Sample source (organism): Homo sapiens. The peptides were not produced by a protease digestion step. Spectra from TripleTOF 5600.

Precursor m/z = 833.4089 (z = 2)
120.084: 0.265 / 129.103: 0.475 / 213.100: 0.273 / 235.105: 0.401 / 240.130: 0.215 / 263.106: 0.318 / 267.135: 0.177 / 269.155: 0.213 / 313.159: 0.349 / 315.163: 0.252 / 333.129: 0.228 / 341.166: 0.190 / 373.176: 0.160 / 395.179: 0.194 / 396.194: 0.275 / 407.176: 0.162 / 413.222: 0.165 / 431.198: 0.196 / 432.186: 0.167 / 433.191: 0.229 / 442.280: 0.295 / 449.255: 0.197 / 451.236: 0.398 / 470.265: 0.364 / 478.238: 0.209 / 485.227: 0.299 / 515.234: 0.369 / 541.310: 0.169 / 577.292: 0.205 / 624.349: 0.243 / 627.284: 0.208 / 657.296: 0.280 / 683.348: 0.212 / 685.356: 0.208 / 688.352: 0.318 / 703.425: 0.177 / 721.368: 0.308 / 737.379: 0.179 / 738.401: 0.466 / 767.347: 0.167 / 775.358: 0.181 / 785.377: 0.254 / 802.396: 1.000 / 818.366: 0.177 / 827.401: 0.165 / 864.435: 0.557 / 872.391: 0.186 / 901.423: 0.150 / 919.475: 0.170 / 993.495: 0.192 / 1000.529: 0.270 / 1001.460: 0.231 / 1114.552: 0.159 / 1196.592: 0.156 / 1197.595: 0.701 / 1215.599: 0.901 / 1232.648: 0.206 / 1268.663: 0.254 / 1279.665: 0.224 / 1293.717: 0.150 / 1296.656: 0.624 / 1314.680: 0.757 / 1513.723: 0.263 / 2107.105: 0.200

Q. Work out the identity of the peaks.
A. 120.084 is imm F | 313.159 is int(NPT) | 333.129 is int(AM(ox)N) | 413.222 is int(NQVA) | 433.191 is y4-H2O | 442.280 is a4 | 451.236 is y4 | 470.265 is b4 | 541.310 is b5 | 624.349 is b6-CH4SO | 688.352 is b6 | 738.401 is b7-CH4SO | 767.347 is y7 | 785.377 is b7-NH3 | 802.396 is b7 | 864.435 is y8 | 1000.529 is b9 | 1114.552 is b10 | 1197.595 is b11-H2O | 1215.599 is b11 | 1296.656 is b12-H2O | 1314.680 is b12

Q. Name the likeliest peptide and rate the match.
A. KNQVAM(ox)NPTNTVFDA
Chance of being right: 0.99
Not ruled out: none close

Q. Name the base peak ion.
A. m/z 802.396 corresponds to b7, i.e. the first 7 residues (KNQVAMN), charge 1+.

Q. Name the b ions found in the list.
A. b4, b5, b6, b7, b9, b10, b11 and b12.

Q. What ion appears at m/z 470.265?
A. Ion: b4. m/z: 470.265. Corresponds to the first 4 residues (KNQV), charge 1+.

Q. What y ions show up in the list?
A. y4, y7 and y8.